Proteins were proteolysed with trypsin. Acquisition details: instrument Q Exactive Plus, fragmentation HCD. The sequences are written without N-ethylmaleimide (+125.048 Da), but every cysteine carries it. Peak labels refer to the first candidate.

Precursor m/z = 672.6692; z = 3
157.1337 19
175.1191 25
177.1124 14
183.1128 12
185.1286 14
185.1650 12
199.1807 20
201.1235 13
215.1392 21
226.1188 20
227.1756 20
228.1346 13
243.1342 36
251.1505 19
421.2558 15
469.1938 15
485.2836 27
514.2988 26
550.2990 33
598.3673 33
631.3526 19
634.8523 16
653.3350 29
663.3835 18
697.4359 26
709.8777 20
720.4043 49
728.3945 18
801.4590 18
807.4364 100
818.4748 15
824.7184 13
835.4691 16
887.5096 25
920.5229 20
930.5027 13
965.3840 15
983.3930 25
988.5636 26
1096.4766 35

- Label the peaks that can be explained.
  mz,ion
175.1191,y1
421.2558,y3
550.2990,y4
663.3835,y5
720.4043,y6
728.3945,y13++
807.4364,y7
920.5229,y8
965.3840,b8-H2O
983.3930,b8
1096.4766,b9

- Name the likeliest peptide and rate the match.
  EFM[+15.9949]HTYTGLLSGIEVFR [0.99]